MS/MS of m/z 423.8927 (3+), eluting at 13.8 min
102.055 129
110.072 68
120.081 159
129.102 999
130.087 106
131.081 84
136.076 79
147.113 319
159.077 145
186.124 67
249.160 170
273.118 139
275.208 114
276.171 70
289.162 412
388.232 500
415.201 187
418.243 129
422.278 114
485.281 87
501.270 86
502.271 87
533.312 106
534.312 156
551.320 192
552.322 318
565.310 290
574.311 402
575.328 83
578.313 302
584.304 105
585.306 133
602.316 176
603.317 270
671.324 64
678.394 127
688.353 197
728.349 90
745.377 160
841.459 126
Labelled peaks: 147.113 = y1 +K, 418.243 = y3 +DR, 565.310 = y4 +F, 678.394 = y5 +L, 841.459 = y6 +Y, 485.281 = y7++ +K, 578.313 = y9++ +GE, 129.102 = y1-H2O, 130.087 = y1-NH3, 273.118 = a3, 552.322 = KYLF internal, 102.055 = E immonium, 120.081 = F immonium, 136.076 = Y immonium
Possible identities:
1) NGEKYLFDRK 99%
Mods: none | Matched intensity: 44% | Precursor neutral mass: 1268.656 Da
Another precursor seems to contribute: SGKIDTIEFKK, 3+, precursor 422.58. Ions: 275.208 = y2, 422.278 = y3, 501.270 = b5, 551.320 = y4, 602.316 = b6

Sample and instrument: Organisms in this study: Nitratidesulfovibrio vulgaris str. Hildenborough and Methanococcus maripaludis S2. The sample: treatment: monoculture; material: whole cells; medium: CCMA medium, anaerobic, 37 °C; time: stationary phase. Protease used: trypsin. Fragment spectra were generated by HCD and measured on Orbitrap Exploris 480.